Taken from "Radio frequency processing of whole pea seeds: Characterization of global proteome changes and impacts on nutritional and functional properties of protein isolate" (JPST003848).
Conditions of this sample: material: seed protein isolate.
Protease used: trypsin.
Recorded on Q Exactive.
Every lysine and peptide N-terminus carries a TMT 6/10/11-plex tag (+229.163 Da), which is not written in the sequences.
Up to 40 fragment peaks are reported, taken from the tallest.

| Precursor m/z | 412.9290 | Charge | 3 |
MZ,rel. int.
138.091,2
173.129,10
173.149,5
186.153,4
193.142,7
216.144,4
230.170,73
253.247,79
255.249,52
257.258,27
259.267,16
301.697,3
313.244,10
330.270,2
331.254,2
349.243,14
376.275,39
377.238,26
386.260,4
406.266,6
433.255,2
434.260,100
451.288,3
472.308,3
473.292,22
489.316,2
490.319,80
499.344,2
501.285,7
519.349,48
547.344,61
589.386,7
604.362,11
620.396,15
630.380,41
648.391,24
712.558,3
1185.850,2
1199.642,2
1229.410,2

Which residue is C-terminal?
Lysine (K).

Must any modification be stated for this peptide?
Modifications to report: none.

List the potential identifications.
FGLTVNK
P(correct): 99%
Close rivals: nothing close

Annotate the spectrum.
230.170 (cleaved tag) | 349.243 (a(1)) | 376.275 (y(1)) | 377.238 (b(1)) | 406.266 (a(2)) | 434.260 (b(2)) | 472.308 (y(2)-H2O) | 473.292 (y(2)-NH3) | 490.319 (y(2)) | 519.349 (a(3)) | 547.344 (b(3)) | 589.386 (y(3)) | 620.396 (a(4)) | 630.380 (b(4)-H2O) | 648.391 (b(4))

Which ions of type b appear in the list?
b1, b2, b3 and b4.

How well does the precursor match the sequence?
A theoretical m/z of 412.9287 puts the error at +0.7 ppm.

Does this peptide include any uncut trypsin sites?
None present.